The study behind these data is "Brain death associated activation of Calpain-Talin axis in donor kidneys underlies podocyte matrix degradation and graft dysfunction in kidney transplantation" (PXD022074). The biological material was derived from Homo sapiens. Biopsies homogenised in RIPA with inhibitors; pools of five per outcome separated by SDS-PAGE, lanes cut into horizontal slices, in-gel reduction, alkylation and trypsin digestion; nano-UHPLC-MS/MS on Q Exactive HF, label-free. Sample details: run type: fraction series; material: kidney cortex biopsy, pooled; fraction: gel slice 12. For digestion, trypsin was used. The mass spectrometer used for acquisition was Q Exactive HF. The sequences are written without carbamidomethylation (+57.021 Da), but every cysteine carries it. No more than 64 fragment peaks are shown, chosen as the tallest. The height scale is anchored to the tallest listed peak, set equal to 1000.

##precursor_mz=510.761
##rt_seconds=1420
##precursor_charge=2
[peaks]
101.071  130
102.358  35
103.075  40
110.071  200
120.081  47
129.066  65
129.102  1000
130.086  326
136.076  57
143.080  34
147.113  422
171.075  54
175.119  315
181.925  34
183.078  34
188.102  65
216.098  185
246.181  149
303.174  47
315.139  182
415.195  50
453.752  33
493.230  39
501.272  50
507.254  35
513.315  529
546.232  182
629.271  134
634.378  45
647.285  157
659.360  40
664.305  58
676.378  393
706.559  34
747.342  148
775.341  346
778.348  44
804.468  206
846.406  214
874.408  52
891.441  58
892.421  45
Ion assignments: 147.113 [y1 +K]; 246.181 [y2 +V]; 415.195 [b3 +(ac)-RSE]; 546.232 [b4 +M]; 647.285 [b5 +T]; 775.341 [b6 +Q]; 874.408 [b7 +V]; 129.102 [y1-H2O]; 130.086 [y1-NH3]; 629.271 [b5-H2O]; 315.139 [b5-H2O 2+]; 747.342 [a6]; 101.071 [imm Q]
Rank 1: (ac)-RSEMTQVK (medium)